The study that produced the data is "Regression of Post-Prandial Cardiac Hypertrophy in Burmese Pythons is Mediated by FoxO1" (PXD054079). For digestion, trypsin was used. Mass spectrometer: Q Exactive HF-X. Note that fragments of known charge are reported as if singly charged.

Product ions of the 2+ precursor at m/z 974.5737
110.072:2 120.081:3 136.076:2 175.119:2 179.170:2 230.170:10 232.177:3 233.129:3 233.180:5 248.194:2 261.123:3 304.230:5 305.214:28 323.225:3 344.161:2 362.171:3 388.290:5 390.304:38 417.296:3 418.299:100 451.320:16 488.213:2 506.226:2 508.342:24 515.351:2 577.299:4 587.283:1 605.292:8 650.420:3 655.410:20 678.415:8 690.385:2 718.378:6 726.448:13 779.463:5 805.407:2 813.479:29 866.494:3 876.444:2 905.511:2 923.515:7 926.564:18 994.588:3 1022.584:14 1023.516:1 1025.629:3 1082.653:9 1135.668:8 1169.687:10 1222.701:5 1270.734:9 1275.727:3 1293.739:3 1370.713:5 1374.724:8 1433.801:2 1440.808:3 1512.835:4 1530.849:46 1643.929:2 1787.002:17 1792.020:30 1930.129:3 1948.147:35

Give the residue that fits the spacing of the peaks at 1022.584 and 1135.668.
Delta = 113.084; match: leucine or isoleucine (L/I) (residue mass 113.084).

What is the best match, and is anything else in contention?
[TMTpro]-LPYTSGVISAFGK[TMTpro] (0.99)

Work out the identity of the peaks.
y1 451.320
y2 508.342
y3 655.410
y4 726.448
y5 813.479
y6 926.564
y7 1025.629
y8 1082.653
y9 1169.687
y10 1270.734
y11 1433.801
y12 1530.849
b1 418.299
b2 515.351
b3 678.415
b4 779.463
b5 866.494
b6 923.515
b7 1022.584
b8 1135.668
b9 1222.701
b10 1293.739
b11 1440.808
y12-H2O 1512.835
b6-H2O 905.511
b10-H2O 1275.727
a1 390.304
a3 650.420
a7 994.588
precursor 1948.147
int. PY-CO 233.129
int. PY 261.123
int. PYT-H2O 344.161
int. PYT 362.171
int. PYTSG 506.226
int. PYTSGV 605.292
imm F 120.081
imm Y 136.076
intact tag 305.214

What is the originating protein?
ATP synthase peripheral stalk subunit OSCP, mitochondrial (ATP5PO, A0A9F2MVE1), residues 117 to 129.